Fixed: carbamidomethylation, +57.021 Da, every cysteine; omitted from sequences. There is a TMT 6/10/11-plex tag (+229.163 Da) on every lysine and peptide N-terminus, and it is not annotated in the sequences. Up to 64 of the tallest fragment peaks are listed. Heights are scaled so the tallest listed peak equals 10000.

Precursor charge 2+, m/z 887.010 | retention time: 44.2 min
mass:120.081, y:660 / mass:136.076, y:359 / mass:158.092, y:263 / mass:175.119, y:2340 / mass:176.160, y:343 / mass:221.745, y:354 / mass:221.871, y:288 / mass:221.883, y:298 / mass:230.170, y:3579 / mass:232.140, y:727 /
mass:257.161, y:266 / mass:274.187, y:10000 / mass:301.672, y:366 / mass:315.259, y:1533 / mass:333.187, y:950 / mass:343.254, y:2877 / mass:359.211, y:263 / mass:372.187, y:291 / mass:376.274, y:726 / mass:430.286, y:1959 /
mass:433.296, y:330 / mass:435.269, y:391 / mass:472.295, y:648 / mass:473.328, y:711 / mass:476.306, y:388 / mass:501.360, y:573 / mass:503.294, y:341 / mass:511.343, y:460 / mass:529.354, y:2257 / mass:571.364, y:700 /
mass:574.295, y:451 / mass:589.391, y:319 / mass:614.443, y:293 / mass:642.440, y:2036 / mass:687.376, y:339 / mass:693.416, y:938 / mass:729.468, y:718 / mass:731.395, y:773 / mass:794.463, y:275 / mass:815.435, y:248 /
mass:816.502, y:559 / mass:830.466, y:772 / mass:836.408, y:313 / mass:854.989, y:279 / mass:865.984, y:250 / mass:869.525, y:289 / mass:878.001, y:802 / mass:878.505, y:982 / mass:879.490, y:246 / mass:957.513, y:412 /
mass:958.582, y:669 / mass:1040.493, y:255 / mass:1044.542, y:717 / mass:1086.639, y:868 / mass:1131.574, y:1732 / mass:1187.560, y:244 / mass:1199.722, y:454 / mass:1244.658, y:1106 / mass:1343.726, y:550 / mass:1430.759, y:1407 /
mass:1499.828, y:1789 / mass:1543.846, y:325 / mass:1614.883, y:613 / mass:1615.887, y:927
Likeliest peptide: LSVISSAAQIGQDVR
Match confidence: 0.99
Alternative assignments: none found
Modified residues: only the fixed ones
Theoretical neutral mass: 1771.9995 Da
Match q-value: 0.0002
Annotation:
175.119	y1
274.187	y2
574.295	y5
687.376	y6
815.435	y7
957.513	y9
1044.542	y10
1131.574	y11
1244.658	y12
1343.726	y13
1430.759	y14
343.254	b1
430.286	b2
529.354	b3
642.440	b4
729.468	b5
816.502	b6
958.582	b8
1086.639	b9
1199.722	b10
1499.828	b13
158.092	y1-NH3
257.161	y2-NH3
372.187	y3-NH3
511.343	b3-H2O
869.525	b7-H2O
315.259	a1
501.360	a3
614.443	a4
878.001	prec-H2O^2
230.170	intact tag
878.505	prec-H2O^2 iso1

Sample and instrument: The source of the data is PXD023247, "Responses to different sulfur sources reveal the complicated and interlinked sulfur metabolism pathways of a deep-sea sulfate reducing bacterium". The sample derives from Oceanidesulfovibrio marinus. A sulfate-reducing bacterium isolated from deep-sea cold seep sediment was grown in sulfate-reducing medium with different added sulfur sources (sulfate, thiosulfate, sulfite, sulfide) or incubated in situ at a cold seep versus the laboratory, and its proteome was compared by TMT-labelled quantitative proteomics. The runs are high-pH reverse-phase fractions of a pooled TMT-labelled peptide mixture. The digesting enzyme was trypsin. Which instrument and fragmentation? Q Exactive Plus and HCD.